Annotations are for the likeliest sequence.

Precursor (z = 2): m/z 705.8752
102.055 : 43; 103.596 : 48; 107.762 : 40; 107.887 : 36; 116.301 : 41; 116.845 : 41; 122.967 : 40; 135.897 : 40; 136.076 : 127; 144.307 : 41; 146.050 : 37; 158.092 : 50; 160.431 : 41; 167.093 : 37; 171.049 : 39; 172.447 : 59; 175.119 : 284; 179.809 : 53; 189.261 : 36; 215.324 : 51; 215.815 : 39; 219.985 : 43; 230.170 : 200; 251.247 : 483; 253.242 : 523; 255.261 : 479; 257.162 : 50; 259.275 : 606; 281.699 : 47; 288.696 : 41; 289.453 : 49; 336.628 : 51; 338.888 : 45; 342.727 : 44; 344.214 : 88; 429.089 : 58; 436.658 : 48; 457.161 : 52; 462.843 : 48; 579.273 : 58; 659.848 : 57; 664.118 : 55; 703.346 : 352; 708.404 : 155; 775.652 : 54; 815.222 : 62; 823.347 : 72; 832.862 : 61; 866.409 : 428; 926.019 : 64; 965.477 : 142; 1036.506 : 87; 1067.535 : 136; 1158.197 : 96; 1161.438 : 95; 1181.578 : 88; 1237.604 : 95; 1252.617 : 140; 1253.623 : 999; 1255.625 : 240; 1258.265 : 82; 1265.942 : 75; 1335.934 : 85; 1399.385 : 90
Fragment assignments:
y1: 175.119
y6: 708.404
y9: 1067.535
b1: 344.214
b4: 703.346
b5: 866.409
b6: 965.477
b7: 1036.506
y1-NH3: 158.092
y2-NH3: 257.162
imm E: 102.055
imm Y: 136.076
intact tag: 230.170
Peptide: [TMT6plex]-NTEEYVATVR [0.99]
Formula: C58[13C]4H100N15[15N]O21
Mass error: +0.4 ppm
Intensity explained: 27%
Protein: Glutathione S-transferase alpha (J7IAK1)
Measured neutral mass: 1409.736 Da
Residues whose order the peaks leave open: T2-E4, T8-V9

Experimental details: Derived from Mytilus galloprovincialis. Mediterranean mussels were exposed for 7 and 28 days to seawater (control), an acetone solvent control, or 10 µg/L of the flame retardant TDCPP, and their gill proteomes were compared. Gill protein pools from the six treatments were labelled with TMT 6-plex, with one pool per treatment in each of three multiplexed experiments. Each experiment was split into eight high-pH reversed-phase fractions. enzyme=trypsin. Mass spectrometer: LTQ Orbitrap Elite.